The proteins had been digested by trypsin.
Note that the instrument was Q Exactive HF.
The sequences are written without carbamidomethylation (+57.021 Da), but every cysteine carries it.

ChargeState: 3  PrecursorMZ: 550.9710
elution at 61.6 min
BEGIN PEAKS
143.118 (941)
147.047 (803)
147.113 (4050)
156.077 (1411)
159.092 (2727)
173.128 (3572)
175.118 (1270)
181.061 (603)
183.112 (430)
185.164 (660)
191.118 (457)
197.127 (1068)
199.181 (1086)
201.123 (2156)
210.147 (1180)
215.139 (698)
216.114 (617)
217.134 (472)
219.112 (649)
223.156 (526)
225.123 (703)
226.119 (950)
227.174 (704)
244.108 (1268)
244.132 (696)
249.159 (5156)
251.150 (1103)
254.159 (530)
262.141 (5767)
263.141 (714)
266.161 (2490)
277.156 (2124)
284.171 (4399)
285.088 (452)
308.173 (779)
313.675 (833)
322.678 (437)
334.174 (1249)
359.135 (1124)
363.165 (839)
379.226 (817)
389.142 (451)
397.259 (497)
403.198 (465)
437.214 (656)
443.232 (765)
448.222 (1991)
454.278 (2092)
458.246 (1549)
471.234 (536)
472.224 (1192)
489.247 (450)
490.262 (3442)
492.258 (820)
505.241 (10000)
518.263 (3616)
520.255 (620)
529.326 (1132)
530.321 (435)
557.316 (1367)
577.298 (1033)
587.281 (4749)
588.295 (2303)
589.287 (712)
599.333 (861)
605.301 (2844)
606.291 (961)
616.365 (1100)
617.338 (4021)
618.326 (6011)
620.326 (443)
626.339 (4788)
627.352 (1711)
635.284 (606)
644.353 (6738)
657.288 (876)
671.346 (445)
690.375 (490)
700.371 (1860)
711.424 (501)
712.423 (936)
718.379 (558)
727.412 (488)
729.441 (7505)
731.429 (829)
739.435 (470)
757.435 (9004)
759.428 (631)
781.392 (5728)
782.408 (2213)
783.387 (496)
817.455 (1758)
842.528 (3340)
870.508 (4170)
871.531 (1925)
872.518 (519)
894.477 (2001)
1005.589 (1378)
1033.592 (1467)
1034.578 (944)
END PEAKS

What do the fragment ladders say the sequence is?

A precursor at m/z 550.9710 with charge 3+ means a neutral mass of 1649.891 Da.

y series from the C-terminal end, starting value H2O + H+ (19.018):
y1 147.113: +128.095 = K
y2 262.141: +115.028 = D
y3 448.222: +186.081 = W
y4 505.241: +57.019 = G
y5 618.326: +113.085 = L/I
y6 781.392: +163.066 = Y
y7 894.477: +113.085 = L/I
Going from the last y ion to the whole peptide (MH+): 756.42 = an unassigned stretch

Reading the b ions from the N-terminus, with a proton (1.007) as the start:
b2 254.159: +253.152 = a gap (could be P + R, in either order)
b4 458.246: +204.087 = a gap (could be F + G, in either order)
b5 557.316: +99.070 = V
b6 644.353: +87.037 = S
b7 757.435: +113.082 = L/I
b8 870.508: +113.073 = L/I

Reading, N- to C-terminus: [253.152 Da][204.087 Da]VSLLYLGWDK (unresolved stretches are given as masses). Read L as L or I.

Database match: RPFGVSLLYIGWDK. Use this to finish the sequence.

The gap of 253.152 is RP, calculated 253.154.
The gap of 204.087 is FG, calculated 204.090.
The peptide's calculated mass is 1649.893 Da.

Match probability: 99%
Peaks accounted for: [(505.24, "y4"), (757.44, "b7"), (729.44, "a7"), (644.35, "b6"), (618.33, "y5"), (262.14, "y2"), (781.39, "y6"), (249.16, "internal LY-CO"), (626.34, "b6-H2O"), (870.51, "b8"), (147.11, "y1"), (617.34, "y11-NH3^2+"), (173.13, "internal SL-CO"), (842.53, "a8"), (159.09, "immonium W"), (201.12, "internal SL"), (277.16, "internal LY"), (894.48, "y7"), (448.22, "y3"), (458.25, "b4"), (1033.59, "b9"), (1005.59, "a9"), (557.32, "b5"), (244.11, "internal GW"), (334.17, "internal YIG"), (529.33, "a5"), (359.14, "internal GWD"), (199.18, "internal LL-CO"), (313.68, "b6-H2O^2+"), (379.23, "b7^2+"), (227.17, "internal LL"), (244.13, "y2-H2O"), (520.26, "internal YIGW"), (216.11, "internal GW-CO"), (254.16, "b2"), (690.38, "y12-H2O^2+"), (739.44, "b7-H2O"), (322.68, "b6^2+"), (183.11, "internal SL-H2O")]